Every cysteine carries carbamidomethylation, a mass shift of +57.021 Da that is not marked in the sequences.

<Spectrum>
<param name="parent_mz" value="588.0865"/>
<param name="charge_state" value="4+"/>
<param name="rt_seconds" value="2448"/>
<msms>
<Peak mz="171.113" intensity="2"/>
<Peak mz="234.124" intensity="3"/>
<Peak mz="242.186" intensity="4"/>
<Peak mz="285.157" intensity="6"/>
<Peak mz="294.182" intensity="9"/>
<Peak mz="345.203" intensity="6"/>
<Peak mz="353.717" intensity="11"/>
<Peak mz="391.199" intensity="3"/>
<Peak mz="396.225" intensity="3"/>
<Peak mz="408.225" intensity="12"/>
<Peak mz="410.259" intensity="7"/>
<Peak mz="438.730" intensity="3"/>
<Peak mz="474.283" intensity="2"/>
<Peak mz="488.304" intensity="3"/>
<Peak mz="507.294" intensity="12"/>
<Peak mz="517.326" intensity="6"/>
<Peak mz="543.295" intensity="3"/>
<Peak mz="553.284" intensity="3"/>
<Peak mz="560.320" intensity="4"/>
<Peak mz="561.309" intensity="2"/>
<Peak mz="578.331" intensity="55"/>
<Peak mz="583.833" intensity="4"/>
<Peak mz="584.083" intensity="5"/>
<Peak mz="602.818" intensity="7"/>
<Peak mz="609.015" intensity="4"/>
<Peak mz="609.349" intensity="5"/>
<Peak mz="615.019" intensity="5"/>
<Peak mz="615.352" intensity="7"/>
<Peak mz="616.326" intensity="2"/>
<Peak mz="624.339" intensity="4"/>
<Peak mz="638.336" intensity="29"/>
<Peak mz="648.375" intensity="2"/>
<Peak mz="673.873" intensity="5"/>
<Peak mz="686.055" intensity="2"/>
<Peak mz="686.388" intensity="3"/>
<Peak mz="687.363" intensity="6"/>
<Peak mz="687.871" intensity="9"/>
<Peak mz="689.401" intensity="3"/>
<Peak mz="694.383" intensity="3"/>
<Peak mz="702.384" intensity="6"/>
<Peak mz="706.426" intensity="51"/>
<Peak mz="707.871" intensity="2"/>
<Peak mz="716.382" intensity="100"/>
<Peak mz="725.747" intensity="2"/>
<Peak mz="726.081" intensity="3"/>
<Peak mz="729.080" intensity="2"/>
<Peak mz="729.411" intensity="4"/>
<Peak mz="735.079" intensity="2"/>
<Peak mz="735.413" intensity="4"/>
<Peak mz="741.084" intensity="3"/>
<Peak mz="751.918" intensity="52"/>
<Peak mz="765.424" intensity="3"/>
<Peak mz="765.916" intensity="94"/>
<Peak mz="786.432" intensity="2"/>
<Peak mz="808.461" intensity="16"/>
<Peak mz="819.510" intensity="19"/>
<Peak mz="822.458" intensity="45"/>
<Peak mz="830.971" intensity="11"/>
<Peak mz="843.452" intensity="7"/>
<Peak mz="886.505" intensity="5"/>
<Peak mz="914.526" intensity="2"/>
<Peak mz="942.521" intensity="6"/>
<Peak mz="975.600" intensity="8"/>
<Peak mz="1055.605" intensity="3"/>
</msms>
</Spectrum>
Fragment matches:
294.182  y2 +FK
408.225  y3 +N
507.294  y4 +V
578.331  y5 +A
706.426  y6 +K
353.717  y6++
819.510  y7 +I
410.259  y7++
975.600  y9 +GV
488.304  y9++
474.283  b4
438.730  b7++ +DMR
553.284  b9++ +QT
602.818  b10++ +V
638.336  b11++ +A
687.871  b12++ +V
716.382  b13++ +G
765.916  b14++ +V
822.458  b15++ +I
886.505  b16++ +K
615.019  b17+++ +A
686.055  b19+++ +VN
735.079  b20+++ +F
391.199  y3-NH3
561.309  y5-NH3
689.401  y6-NH3
345.203  y6-NH3++
707.871  b13-NH3++
583.833  p-NH3++++
171.113  AV internal
242.186  IK internal
285.157  AVN internal
584.083  p-NH3++++ 13C
615.352  b17+++ 13C
686.388  b19+++ 13C
735.413  b20+++ 13C
Assignment: FAVRDMRQTVAVGVIKAVNFK
Estimated confidence: 99%
Close rivals: none
Mods: none; Elemental formula: C106H177N31O27S; Share of listed intensity explained: 76%; Bonds covered: 14 of 20; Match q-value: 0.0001; Source protein: Elongation factor 1-alpha 1 (eEF1alpha1, P08736); Precursor neutral mass: 2348.317 Da; Order not fixed by the main ion series: F1-R4, D5-R7, Q8-T9

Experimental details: The biological source of the sample is Drosophila melanogaster. Proteolysis was carried out with trypsin. Spectra were recorded on Orbitrap Eclipse using HCD fragmentation.